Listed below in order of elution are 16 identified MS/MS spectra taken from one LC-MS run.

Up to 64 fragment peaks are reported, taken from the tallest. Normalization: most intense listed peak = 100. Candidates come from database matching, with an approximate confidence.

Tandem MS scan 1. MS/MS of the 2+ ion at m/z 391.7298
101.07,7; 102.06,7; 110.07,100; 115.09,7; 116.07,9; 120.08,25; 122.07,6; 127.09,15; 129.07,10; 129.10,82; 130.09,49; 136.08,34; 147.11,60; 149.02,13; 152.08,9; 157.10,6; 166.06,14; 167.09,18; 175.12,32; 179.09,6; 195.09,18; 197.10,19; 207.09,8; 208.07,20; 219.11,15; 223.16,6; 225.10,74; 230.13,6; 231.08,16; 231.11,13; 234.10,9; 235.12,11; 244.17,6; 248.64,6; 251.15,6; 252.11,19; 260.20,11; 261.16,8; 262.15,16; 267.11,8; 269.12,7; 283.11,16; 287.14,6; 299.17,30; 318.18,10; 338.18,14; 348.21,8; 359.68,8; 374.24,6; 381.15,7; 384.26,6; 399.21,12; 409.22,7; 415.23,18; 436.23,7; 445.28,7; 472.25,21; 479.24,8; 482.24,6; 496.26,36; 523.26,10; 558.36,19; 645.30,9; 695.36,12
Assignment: SHLANIK, 0.99
Modifications: none; Error: +0.5 ppm; Cleavages seen: 6 of 6; Precursor neutral mass: 781.445 Da
Interpreted peaks:
  110.07 immonium H
  129.10 y1-H2O
  130.09 y1-NH3
  147.11 y1
  197.10 a2
  207.09 b2-H2O
  225.10 b2
  260.20 y2
  299.17 int. LAN
  338.18 b3
  348.21 y6(2+)
  374.24 y3
  409.22 b4
  436.23 int. HLAN
  445.28 y4
  523.26 b5
  558.36 y5

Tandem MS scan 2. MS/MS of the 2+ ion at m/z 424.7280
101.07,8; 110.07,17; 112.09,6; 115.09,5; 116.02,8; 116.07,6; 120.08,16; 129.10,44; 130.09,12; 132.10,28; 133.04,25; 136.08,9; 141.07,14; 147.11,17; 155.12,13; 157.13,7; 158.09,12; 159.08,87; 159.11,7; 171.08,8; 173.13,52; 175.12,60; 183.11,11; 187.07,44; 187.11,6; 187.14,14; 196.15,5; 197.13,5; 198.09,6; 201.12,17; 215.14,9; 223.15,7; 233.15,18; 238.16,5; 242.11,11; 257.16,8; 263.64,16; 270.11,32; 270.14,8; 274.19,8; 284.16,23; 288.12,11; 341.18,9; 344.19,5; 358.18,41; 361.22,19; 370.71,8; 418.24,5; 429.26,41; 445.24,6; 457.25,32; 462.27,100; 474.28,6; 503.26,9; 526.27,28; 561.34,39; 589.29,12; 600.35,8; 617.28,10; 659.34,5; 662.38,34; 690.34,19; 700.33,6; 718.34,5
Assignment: DATVTSVR, 0.99
Modifications: none; Error: +1.8 ppm; Cleavages seen: 6 of 7; Precursor neutral mass: 847.441 Da
Interpreted peaks:
  112.09 immonium R-NH3
  158.09 y1-NH3
  159.08 a2
  175.12 y1
  187.07 b2
  257.16 y2-NH3
  270.11 b3-H2O
  274.19 y2
  288.12 b3
  344.19 y3-NH3
  361.22 y3
  445.24 y4-NH3
  462.27 y4
  561.34 y5
  662.38 y6

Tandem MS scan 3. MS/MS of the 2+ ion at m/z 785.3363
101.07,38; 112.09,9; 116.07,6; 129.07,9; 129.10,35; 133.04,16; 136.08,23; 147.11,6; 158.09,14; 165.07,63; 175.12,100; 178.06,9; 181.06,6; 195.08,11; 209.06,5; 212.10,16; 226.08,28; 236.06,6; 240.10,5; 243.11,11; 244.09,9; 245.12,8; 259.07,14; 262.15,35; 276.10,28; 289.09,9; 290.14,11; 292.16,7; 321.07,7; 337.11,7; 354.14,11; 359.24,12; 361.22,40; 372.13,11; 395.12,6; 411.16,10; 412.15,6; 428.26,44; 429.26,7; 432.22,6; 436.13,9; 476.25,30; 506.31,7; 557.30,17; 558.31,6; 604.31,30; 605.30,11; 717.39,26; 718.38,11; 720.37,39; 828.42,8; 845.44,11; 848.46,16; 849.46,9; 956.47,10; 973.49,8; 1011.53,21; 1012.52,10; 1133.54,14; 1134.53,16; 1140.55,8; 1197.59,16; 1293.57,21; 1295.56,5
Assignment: M[Oxidation]QC[Carbamidomethyl]C[Carbamidomethyl]QQLQDVSR as its M+1 isotope, 0.99
Modifications: oxidation on M1, carbamidomethylation on C3 and carbamidomethylation on C4; Cleavages seen: 8 of 11; Precursor neutral mass: 1568.658 Da (M+1 peak)
Interpreted peaks:
  101.07 immonium Q
  112.09 immonium R-NH3
  133.04 immonium C(cam)
  158.09 y1-NH3
  175.12 y1
  212.10 b2-CH4SO
  245.12 y2-NH3
  259.07 b2-NH3
  262.15 y2
  276.10 b2
  361.22 y3
  372.13 b3-CH4SO
  436.13 b3
  476.25 y4
  604.31 y5
  605.30 y5 M+1
  717.39 y6
  718.38 y6 M+1
  828.42 y7-NH3
  1133.54 y9
  1134.53 y9 M+1
  1293.57 y10

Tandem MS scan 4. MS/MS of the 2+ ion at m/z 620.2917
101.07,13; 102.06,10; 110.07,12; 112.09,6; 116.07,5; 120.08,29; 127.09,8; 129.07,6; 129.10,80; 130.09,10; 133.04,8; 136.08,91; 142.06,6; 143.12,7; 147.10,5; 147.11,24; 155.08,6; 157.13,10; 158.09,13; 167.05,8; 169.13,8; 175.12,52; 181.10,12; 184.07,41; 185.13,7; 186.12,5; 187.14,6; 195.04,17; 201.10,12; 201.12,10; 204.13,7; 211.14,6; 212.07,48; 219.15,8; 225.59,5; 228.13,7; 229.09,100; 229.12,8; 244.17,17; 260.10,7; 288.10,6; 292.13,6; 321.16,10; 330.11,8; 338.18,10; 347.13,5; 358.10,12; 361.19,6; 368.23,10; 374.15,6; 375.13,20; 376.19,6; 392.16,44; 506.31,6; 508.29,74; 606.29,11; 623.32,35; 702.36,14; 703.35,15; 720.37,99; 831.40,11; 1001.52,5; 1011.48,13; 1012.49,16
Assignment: NNYQPN[Deamidated]GIYR, 0.99
Modifications: deamidation on N6; Error: +0.7 ppm; Cleavages seen: 7 of 9; Precursor neutral mass: 1238.569 Da
Interpreted peaks:
  101.07 immonium Q
  112.09 immonium R-NH3
  136.08 immonium Y
  158.09 y1-NH3
  175.12 y1
  201.10 a2
  212.07 b2-NH3
  229.09 b2
  292.13 int. YQ
  321.16 y2-NH3
  338.18 y2
  374.15 b3-H2O
  375.13 b3-NH3
  392.16 b3
  508.29 y4
  606.29 y5-NH3
  623.32 y5
  703.35 y6-NH3
  720.37 y6
  831.40 y7-NH3

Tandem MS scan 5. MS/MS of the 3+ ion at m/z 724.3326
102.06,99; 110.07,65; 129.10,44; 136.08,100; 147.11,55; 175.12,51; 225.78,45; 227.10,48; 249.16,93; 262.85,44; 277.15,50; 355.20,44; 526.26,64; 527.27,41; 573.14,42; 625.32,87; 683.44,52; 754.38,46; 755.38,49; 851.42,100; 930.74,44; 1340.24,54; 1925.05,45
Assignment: IYEAHVGM[Oxidation]SGEEPEVSTYR as its M+1 isotope, 0.90
Modifications: oxidation on M8; Cleavages seen: 6 of 18; Precursor neutral mass: 2169.976 Da (M+1 peak)
Interpreted peaks:
  102.06 immonium E
  110.07 immonium H
  136.08 immonium Y
  175.12 y1
  227.10 int. EP
  249.16 a2
  277.15 b2
  526.26 y4
  527.27 y4 M+1
  625.32 y5
  754.38 y6
  755.38 y6 M+1
  851.42 y7

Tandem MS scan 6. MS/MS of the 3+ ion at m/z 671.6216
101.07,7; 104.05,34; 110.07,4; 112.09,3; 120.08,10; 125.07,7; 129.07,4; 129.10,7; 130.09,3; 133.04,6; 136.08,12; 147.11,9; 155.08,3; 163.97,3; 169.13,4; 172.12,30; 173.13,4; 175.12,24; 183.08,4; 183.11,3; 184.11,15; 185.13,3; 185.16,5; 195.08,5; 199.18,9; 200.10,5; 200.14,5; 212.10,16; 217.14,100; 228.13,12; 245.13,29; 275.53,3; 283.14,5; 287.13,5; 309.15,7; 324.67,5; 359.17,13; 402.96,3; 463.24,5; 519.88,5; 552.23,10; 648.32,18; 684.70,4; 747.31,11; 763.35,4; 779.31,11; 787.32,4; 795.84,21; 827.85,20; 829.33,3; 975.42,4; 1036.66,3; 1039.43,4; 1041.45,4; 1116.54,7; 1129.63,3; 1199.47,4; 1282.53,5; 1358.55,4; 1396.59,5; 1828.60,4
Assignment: MLNPPNFC[Carbamidomethyl]EM[Oxidation]DGQC[Carbamidomethyl]KR, 0.99
Modifications: carbamidomethylation on C8, oxidation on M10 and carbamidomethylation on C14; Error: +2.8 ppm; Cleavages seen: 9 of 15; Precursor neutral mass: 2011.843 Da
Interpreted peaks:
  101.07 immonium Q
  104.05 immonium M
  112.09 immonium R-NH3
  120.08 immonium F
  133.04 immonium C(cam)
  175.12 y1
  184.11 int. NP-CO
  200.14 int. LN-CO
  212.10 int. NP
  217.14 a2
  228.13 int. LN
  245.13 b2
  309.15 int. NPP
  324.67 y5(2+)
  359.17 b3
  463.24 y3
  552.23 y13(3+)
  648.32 y5
  747.31 y12-CH4SO(2+)
  763.35 y6
  779.31 y12(2+)
  795.84 y13-CH4SO(2+)
  827.85 y13(2+)
  975.42 y8-CH4SO
  1039.43 y8
  1199.47 y9
  1282.53 y10-CH4SO
  1358.55 b12-CH4SO

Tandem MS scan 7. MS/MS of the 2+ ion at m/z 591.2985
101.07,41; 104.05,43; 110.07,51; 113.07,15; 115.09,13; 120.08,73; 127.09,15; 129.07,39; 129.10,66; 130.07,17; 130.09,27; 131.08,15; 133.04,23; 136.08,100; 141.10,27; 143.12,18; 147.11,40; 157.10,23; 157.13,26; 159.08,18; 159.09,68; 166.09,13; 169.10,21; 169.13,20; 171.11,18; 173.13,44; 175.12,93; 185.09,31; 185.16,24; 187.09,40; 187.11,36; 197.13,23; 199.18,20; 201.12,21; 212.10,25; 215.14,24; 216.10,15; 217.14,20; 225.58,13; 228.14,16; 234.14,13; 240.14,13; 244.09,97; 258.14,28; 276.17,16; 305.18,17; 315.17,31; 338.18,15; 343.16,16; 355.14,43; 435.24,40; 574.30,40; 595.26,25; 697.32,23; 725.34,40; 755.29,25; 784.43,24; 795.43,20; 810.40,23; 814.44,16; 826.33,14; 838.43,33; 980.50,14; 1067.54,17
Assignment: AGDVLGTFDSAK as its M+1 isotope, 0.99
Modifications: none; Cleavages seen: 6 of 11; Precursor neutral mass: 1180.582 Da (M+1 peak)
Interpreted peaks:
  101.07 a2
  120.08 immonium F
  129.07 b2
  129.10 y1-H2O
  130.09 y1-NH3
  147.11 y1
  201.12 y2-NH3
  216.10 a3
  244.09 b3
  305.18 y3
  315.17 a4
  343.16 b4
  725.34 y7
  838.43 y8

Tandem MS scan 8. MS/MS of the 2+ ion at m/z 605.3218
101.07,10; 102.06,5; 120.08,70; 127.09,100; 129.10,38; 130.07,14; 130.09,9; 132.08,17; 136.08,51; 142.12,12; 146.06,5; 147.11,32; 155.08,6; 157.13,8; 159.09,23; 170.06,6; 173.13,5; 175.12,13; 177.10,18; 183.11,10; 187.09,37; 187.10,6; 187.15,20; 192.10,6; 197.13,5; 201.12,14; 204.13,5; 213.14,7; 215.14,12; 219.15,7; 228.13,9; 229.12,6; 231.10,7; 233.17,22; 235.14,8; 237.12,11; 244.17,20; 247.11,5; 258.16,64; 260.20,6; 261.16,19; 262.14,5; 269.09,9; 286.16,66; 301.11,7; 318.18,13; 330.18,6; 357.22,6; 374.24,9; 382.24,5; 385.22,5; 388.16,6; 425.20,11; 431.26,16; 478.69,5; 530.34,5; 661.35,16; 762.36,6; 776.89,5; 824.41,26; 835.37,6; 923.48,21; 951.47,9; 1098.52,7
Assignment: VWVYTEGNIK as its M+1 isotope, 0.99
Modifications: none; Cleavages seen: 7 of 9; Precursor neutral mass: 1208.629 Da (M+1 peak)
Interpreted peaks:
  102.06 immonium E
  129.10 y1-H2O
  130.09 y1-NH3
  136.08 immonium Y
  147.11 y1
  159.09 immonium W
  258.16 a2
  260.20 y2
  286.16 b2
  301.11 int. EGN
  374.24 y3
  385.22 b3
  431.26 y4
  661.35 y6
  824.41 y7
  923.48 y8

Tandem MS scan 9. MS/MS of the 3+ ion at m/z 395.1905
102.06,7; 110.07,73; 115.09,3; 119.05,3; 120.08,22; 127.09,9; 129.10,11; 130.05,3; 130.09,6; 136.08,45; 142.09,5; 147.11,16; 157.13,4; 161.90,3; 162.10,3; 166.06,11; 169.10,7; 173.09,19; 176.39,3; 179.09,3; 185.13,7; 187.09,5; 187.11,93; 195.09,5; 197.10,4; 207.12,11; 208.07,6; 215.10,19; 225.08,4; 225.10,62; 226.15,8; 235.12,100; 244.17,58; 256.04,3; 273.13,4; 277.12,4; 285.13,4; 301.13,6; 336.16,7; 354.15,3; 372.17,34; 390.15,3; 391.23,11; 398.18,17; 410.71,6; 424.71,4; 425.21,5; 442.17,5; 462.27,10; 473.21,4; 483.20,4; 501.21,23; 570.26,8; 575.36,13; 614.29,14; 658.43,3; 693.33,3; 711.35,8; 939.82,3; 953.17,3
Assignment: SHFELPHYPG, 0.99
Modifications: none; Error: +3.3 ppm; Cleavages seen: 7 of 9; Precursor neutral mass: 1182.550 Da
Interpreted peaks:
  102.06 immonium E
  110.07 immonium H
  120.08 immonium F
  136.08 immonium Y
  173.09 y2
  197.10 a2
  225.10 b2
  336.16 y3
  354.15 b3-H2O
  372.17 b3
  398.18 int. PHY
  424.71 b7(2+)
  473.21 y4
  483.20 b4-H2O
  501.21 b4
  570.26 y5
  614.29 b5
  711.35 b6

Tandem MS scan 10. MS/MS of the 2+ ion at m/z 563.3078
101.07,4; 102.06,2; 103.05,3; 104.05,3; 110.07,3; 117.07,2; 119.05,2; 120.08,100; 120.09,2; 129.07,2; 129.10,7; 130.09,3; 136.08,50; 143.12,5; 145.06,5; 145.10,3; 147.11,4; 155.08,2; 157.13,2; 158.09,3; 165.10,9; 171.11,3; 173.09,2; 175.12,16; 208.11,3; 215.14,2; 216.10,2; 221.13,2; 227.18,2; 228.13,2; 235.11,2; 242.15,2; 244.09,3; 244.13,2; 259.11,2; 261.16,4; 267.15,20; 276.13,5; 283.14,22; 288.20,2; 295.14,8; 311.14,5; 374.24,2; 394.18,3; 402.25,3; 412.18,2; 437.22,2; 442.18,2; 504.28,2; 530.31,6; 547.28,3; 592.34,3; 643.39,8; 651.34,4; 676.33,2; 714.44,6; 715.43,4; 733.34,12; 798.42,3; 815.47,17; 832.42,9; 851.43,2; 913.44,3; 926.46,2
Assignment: YFTAIQNLR, 0.99
Modifications: none; Error: +2.8 ppm; Cleavages seen: 7 of 8; Precursor neutral mass: 1124.601 Da
Interpreted peaks:
  101.07 immonium Q
  120.08 immonium F
  136.08 immonium Y
  145.10 int. TA-CO
  155.08 int. TA-H2O
  158.09 y1-NH3
  173.09 int. TA
  175.12 y1
  228.13 int. NL
  242.15 int. IQ
  283.14 a2
  288.20 y2
  311.14 b2
  394.18 b3-H2O
  402.25 y3
  412.18 b3
  530.31 y4
  643.39 y5
  815.47 y7

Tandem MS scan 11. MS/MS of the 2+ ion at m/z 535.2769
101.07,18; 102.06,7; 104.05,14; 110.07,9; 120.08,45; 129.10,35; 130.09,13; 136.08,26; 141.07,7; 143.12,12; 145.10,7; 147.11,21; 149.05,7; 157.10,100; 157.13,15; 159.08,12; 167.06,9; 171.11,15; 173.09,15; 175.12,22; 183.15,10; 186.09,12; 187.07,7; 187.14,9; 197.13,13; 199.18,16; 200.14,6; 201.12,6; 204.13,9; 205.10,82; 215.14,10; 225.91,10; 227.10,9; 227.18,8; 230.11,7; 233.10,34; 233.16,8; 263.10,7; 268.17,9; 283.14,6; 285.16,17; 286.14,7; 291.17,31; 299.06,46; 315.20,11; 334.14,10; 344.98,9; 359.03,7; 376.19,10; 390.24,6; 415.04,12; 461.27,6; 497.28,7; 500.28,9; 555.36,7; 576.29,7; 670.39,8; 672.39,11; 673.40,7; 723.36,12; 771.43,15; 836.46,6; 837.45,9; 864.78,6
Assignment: TMLFDAVSGK as its M+1 isotope, 0.99
Modifications: none; Cleavages seen: 8 of 9; Precursor neutral mass: 1068.539 Da (M+1 peak)
Interpreted peaks:
  104.05 immonium M
  120.08 immonium F
  129.10 y1-H2O
  130.09 y1-NH3
  147.11 y1
  204.13 y2
  205.10 a2
  233.10 b2
  286.14 int. DAV
  291.17 y3
  334.14 int. FDA
  376.19 int. LFD
  390.24 y4
  461.27 y5
  576.29 y6
  723.36 y7
  836.46 y8
  837.45 y8 M+1

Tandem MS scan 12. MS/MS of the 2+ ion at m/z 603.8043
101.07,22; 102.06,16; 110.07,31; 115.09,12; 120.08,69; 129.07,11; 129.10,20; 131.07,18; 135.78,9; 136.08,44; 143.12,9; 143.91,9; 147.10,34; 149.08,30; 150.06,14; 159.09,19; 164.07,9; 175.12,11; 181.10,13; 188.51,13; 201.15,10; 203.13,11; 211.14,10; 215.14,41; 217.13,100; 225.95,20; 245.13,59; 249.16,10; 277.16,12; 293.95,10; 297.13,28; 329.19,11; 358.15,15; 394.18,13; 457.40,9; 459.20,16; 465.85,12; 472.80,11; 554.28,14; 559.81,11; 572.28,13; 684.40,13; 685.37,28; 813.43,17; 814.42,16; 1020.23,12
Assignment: YGHTLIQPFM, 0.99
Modifications: none; Error: +3.1 ppm; Cleavages seen: 7 of 9; Precursor neutral mass: 1205.594 Da
Interpreted peaks:
  101.07 immonium Q
  110.07 immonium H
  120.08 immonium F
  136.08 immonium Y
  150.06 y1
  297.13 y2
  358.15 b3
  394.18 y3
  459.20 b4
  554.28 b5-H2O
  572.28 b5
  685.37 b6
  813.43 b7
  814.42 b7 M+1

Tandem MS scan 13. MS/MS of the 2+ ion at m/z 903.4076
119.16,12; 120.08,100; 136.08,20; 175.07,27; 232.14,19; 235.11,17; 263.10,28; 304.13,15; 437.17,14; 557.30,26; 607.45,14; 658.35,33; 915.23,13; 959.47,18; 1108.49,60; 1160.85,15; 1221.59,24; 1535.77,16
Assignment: SSFDFIDGYDTPVEGR as its M+1 isotope, 0.90
Modifications: none; Cleavages seen: 7 of 15; Precursor neutral mass: 1804.801 Da (M+1 peak)
Interpreted peaks:
  120.08 immonium F
  136.08 immonium Y
  175.07 b2
  232.14 y2
  235.11 int. SF
  263.10 int. FD
  304.13 b3-H2O
  437.17 b4
  557.30 y5
  658.35 y6
  1108.49 y10
  1221.59 y11

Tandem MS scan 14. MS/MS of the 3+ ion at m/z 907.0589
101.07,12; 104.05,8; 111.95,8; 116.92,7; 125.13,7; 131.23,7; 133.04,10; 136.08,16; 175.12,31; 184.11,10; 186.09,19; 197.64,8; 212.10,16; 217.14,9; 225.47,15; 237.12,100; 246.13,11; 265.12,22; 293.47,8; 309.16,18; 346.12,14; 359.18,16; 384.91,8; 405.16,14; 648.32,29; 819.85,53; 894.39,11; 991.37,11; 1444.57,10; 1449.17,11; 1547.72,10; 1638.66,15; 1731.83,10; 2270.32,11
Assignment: TYGQC[Carbamidomethyl]LMLNPPNFC[Carbamidomethyl]EMDGQC[Carbamidomethyl]KR, 0.90
Modifications: carbamidomethylation on C5, carbamidomethylation on C14 and carbamidomethylation on C20; Error: +2.5 ppm; Cleavages seen: 6 of 21; Precursor neutral mass: 2718.155 Da
Interpreted peaks:
  101.07 immonium Q
  104.05 immonium M
  133.04 immonium C(cam)
  136.08 immonium Y
  175.12 y1
  184.11 int. NP-CO
  186.09 int. GQ
  212.10 int. NP
  237.12 a2
  265.12 b2
  309.16 int. NPP
  346.12 int. GQC[Carbamidomethyl]
  359.18 int. MLN
  405.16 int. C[Carbamidomethyl]LM
  648.32 y5
  819.85 y13(2+)
  894.39 y7
  1444.57 y11

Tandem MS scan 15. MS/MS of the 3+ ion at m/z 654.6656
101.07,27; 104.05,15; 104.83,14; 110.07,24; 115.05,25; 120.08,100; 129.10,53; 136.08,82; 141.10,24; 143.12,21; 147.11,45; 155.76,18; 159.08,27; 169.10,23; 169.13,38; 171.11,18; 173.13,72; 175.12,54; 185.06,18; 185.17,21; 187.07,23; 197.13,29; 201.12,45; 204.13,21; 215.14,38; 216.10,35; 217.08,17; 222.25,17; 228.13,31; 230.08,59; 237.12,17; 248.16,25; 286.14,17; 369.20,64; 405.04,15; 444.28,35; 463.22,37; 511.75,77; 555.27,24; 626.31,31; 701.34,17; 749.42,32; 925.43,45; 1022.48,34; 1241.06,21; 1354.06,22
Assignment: TGGLGDVLGGLPPAMAAN[Deamidated]GHR, 0.90
Modifications: deamidation on N18; Error: -2.0 ppm; Cleavages seen: 8 of 20; Precursor neutral mass: 1960.975 Da
Interpreted peaks:
  104.05 immonium M
  110.07 immonium H
  159.08 b2
  175.12 y1
  216.10 b3
  228.13 int. GGL
  286.14 int. LGD
  369.20 y3
  463.22 y9(2+)
  511.75 y10(2+)
  555.27 y5
  626.31 y6
  925.43 y9
  1022.48 y10

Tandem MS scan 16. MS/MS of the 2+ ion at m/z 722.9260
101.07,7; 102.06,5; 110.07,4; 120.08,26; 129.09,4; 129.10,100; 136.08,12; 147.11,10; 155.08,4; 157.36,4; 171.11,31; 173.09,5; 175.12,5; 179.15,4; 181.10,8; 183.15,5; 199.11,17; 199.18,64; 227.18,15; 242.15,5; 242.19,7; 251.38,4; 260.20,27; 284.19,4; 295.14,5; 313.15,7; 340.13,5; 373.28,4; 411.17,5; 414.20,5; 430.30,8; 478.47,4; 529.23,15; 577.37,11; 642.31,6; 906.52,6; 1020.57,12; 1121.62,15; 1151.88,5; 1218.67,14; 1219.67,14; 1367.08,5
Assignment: LLPTNTDIFGLKI, 0.99
Modifications: none; Error: +2.6 ppm; Cleavages seen: 8 of 12; Precursor neutral mass: 1443.837 Da
Interpreted peaks:
  120.08 immonium F
  199.18 a2
  227.18 b2
  242.19 y2-H2O
  260.20 y2
  295.14 int. PTN-H2O
  313.15 int. PTN
  373.28 y3
  414.20 int. PTNT
  430.30 y4
  529.23 int. PTNTD
  577.37 y5
  642.31 int. PTNTDI
  906.52 y8
  1020.57 y9
  1121.62 y10
  1218.67 y11
  1219.67 y11 M+1

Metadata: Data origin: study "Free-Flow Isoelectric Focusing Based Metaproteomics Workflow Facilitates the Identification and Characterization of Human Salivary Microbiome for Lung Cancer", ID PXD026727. Proteins were digested with trypsin. The measurements used Q Exactive Plus as the mass spectrometer and HCD for fragmentation.